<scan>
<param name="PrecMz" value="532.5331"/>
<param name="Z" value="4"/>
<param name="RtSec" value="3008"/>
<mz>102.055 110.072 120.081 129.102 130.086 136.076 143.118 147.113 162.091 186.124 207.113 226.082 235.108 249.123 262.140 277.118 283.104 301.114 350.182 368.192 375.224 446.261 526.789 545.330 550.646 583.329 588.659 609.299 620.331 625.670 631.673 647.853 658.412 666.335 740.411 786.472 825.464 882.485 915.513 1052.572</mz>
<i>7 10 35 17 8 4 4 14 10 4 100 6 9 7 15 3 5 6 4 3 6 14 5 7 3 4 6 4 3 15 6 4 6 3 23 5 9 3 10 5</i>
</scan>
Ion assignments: 147.113 (y1), 262.140 (y2), 375.224 (y3), 446.261 (y4), 545.330 (y5), 658.412 (y6), 786.472 (y7), 915.513 (y8), 1052.572 (y9), 526.789 (y9^2), 583.329 (y10^2), 647.853 (y11^2), 740.411 (y13^2), 825.464 (y15^2), 550.646 (y15^3), 882.485 (y16^2), 588.659 (y16^3), 631.673 (y17^3), 235.108 (b2), 129.102 (y1-H2O), 130.086 (y1-NH3), 207.113 (a2), 186.124 (internal GK), 249.123 (internal FE-CO), 277.118 (internal FE), 283.104 (internal ENG-H2O), 301.114 (internal ENG), 102.055 (imm E), 110.072 (imm H), 120.081 (imm F)
Proposed sequence: SFENGIGKELHEQLVALDK
ID confidence: very high
Formula: C94H151N25O31
Calculated mass: 2126.1008 Da
Explained intensity: 86%
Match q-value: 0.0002
Protein match: Carnitine O-palmitoyltransferase 2, mitochondrial (CPT2, P23786)
Protein positions: 86-104

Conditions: This sample is of Homo sapiens origin. Sample details: material: right atrium biopsy; clinical group: mitral valve regurgitation; fraction: 7. Protease for the digest: trypsin. Instrument and fragmentation method: Q Exactive, HCD.